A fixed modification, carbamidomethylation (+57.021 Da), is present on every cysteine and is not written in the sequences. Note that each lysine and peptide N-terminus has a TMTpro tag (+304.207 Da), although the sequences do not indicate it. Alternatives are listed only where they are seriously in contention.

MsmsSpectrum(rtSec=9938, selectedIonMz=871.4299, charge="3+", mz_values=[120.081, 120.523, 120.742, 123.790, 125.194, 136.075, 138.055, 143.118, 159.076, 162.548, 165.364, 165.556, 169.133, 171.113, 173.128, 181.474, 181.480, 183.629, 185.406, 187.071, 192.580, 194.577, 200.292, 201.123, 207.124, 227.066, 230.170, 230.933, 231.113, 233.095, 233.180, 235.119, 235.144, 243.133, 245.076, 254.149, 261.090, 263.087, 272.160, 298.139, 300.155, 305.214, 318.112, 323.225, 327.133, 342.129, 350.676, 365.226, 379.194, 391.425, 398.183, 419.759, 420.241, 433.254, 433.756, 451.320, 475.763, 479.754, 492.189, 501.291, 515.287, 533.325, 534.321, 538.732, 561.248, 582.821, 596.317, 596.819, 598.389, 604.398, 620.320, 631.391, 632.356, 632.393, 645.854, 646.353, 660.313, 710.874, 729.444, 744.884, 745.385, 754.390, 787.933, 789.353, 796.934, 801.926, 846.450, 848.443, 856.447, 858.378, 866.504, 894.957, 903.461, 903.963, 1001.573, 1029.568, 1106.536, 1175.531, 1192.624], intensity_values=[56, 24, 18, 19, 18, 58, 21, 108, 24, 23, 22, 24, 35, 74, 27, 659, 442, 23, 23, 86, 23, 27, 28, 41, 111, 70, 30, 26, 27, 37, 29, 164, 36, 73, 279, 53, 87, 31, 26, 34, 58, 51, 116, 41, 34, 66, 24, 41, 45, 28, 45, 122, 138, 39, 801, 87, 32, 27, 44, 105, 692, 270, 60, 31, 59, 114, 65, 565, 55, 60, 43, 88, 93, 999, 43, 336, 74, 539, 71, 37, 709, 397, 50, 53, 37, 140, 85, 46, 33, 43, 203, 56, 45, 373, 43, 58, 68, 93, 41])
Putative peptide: DLVPHYYVESIADLMEGLED
Confidence in the match: 99%
Mods: only the fixed ones; Formula: C111[13C]7H179N23[15N]2O39S; Theoretical neutral mass: 2611.2688 Da; Precursor error: -0.4 ppm; Share of listed intensity explained: 71%; Bonds covered: 13 of 19; Precursor neutral mass: 2611.268 Da
Peak assignments:
263.087 → y2
420.241 → b1
533.325 → b2
632.393 → b3
729.444 → b4
866.504 → b5
433.756 → b5++
1029.568 → b6
515.287 → b6++
1192.624 → b7
596.819 → b7++
646.353 → b8++
710.874 → b9++
754.390 → b10++
846.450 → b12++
903.963 → b13++
245.076 → y2-H2O
745.385 → b10-H2O++
801.926 → b11-H2O++
894.957 → b13-H2O++
604.398 → a3
1001.573 → a6
143.118 → int(GL-CO)
159.076 → int(AD-CO)
171.113 → int(GL)
173.128 → int(SI-CO)
187.071 → int(AD)
201.123 → int(SI)
207.124 → int(PH-CO)
233.095 → int(ME-CO)
235.119 → int(PH)
243.133 → int(LE)
254.149 → int(SIA-H2O)
261.090 → int(ME)
272.160 → int(SIA)
300.155 → int(IAD)
318.112 → int(MEG)
327.133 → int(YY)
398.183 → int(PHY)
561.248 → int(PHYY)
660.313 → int(PHYYV)
789.353 → int(PHYYVE)
136.075 → Y immonium
305.214 → intact tag

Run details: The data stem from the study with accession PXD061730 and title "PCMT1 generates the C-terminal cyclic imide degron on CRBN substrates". The study's record names Homo sapiens and Mus musculus. Sample details: run type: fraction series; material: hippocampus; tmt channels: wild type and Crbn knockout mice (4 each); fraction: 14. enzyme=trypsin. The mass spectrometer used was Orbitrap Eclipse, with HCD as the fragmentation method.